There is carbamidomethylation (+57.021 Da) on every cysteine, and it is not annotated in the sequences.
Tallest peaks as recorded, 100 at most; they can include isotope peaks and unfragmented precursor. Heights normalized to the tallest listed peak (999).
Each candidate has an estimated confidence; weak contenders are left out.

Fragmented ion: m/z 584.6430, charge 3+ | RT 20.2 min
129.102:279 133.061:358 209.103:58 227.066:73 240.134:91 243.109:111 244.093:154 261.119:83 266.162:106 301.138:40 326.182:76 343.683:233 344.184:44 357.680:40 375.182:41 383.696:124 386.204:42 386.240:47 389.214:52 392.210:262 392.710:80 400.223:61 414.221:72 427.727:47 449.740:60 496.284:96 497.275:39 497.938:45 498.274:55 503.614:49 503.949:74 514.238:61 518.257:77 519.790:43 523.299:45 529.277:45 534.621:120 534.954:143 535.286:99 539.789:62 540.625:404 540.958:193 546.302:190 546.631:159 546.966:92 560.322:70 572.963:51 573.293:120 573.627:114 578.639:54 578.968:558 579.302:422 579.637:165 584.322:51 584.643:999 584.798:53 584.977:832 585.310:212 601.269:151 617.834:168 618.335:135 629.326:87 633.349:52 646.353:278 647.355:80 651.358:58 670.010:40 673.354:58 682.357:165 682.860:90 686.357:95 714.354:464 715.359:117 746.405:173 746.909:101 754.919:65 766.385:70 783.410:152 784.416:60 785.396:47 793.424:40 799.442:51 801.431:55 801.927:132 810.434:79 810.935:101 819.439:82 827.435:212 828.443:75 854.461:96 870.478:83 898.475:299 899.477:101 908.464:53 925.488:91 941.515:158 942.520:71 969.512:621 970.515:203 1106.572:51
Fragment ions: 133.061 is y1 +N, 261.119 is y2 +Q, 389.214 is y3 +K, 518.257 is y4 +E, 646.353 is y5 +K, 783.410 is y6 +H, 392.210 is y6²⁺, 427.727 is y7²⁺ +A, 925.488 is y8 +A, 519.790 is y9²⁺ +L, 754.919 is y13²⁺, 503.614 is y13³⁺, 546.302 is y14³⁺ +Q, 244.093 is b2 +DQ, 514.238 is b4 +NR, 601.269 is b5 +S, 301.138 is b5²⁺, 714.354 is b6 +I, 357.680 is b6²⁺, 827.435 is b7 +L, 414.221 is b7²⁺, 898.475 is b8 +A, 449.740 is b8²⁺, 969.512 is b9 +A, 1106.572 is b10 +H, 617.834 is b11²⁺ +K, 682.357 is b12²⁺ +E, 746.405 is b13²⁺ +K, 810.434 is b14²⁺ +Q, 243.109 is y2-H2O, 629.326 is y5-NH3, 766.385 is y6-NH3, 383.696 is y6-NH3²⁺, 908.464 is y8-NH3, 227.066 is b2-NH3, 673.354 is b12-H2O²⁺, 801.431 is b14-H2O²⁺, 801.927 is b14-NH3²⁺, 686.357 is a6, 799.442 is a7, 870.478 is a8, 941.515 is a9, 578.639 is p-H2O³⁺, 578.968 is p-NH3³⁺, 584.643 is p³⁺, 209.103 is internal AH, 266.162 is internal HK, 386.204 is internal EKQ, 386.240 is internal KEK, 523.299 is internal HKEK, 392.710 is y6²⁺ iso1, 503.949 is y13³⁺ iso1, 546.631 is y14³⁺ iso1, 546.966 is y14³⁺ iso2, 579.302 is p-NH3³⁺ iso1, 579.637 is p-NH3³⁺ iso2, 584.977 is p³⁺ iso1, 585.310 is p³⁺ iso2, 618.335 is b11²⁺ iso1, 647.355 is y5 iso1, 682.860 is b12²⁺ iso1, 715.359 is b6 iso1, 746.909 is b13²⁺ iso1, 784.416 is y6 iso1, 810.935 is b14²⁺ iso1, 828.443 is b7 iso1, 899.477 is b8 iso1, 942.520 is a9 iso1, 970.515 is b9 iso1
Top candidate: DQNRSILAAHKEKQN
Reliability: 99%
Alternatives: -
Calculated monoisotopic mass: 1750.9074 Da | Matched intensity: 78% | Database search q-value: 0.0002 | Protein: Kinesin-like protein KIF20B isoform X1 (LOC113499871, A0A7E5W7P1) | Species: Trichoplusia ni | Neutral mass: 1750.907 Da | Stretches of unproven order: N3-R4

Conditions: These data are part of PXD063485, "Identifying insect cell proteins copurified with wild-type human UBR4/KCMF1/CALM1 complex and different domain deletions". The origin of the sample is Trichoplusia ni. Recorded for this sample: strain: High Five cells; material: purified recombinant human UBR4/KCMF1/CALM1 complex with copurified insect proteins; extract: HisTrap affinity and size-exclusion purification. enzyme=Asp-N. Instrument: Orbitrap Exploris 480; fragmentation: HCD.